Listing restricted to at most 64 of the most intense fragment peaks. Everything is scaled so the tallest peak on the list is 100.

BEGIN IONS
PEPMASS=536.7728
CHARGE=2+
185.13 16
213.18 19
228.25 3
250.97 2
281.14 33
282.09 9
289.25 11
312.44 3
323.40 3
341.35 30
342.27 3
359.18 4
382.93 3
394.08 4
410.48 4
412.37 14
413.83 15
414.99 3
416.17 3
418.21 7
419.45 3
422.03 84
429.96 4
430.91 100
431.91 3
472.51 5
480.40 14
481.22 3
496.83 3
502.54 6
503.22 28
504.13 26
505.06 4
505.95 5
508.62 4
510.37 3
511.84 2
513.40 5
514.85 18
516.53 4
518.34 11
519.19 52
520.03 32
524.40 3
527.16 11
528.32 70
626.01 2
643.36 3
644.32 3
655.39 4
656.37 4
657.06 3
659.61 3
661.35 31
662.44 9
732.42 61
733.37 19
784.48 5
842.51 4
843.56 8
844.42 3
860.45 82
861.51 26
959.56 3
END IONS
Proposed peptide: IVQAENENR (0.99)
Mods: none
Elemental formula: C43H73N15O17
Matched intensity: 49%
Observed mass: 1071.531 Da
Order not fixed by the main ion series: E5-N6, N8-R9
Explained peaks: 289.25 [y(2)], 418.21 [y(3)], 661.35 [y(5)], 732.42 [y(6)], 860.45 [y(7)], 430.91 [y(7)++], 959.56 [y(8)], 480.40 [y(8)++], 213.18 [b(2)], 341.35 [b(3)], 412.37 [b(4)], 655.39 [b(6)], 784.48 [b(7)], 643.36 [y(5)-H2O], 842.51 [y(7)-H2O], 323.40 [b(3)-H2O], 524.40 [b(5)-NH3], 185.13 [a(2)], 513.40 [a(5)], 662.44 [y(5) isotope], 733.37 [y(6) isotope], 861.51 [y(7) isotope]

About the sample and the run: The study's record names Bathymodiolus thermophilus and Bathymodiolus azoricus. Recorded for this sample: material: gill tissue. The protease here was trypsin. Fragment m/z values are accurate only to about 0.5.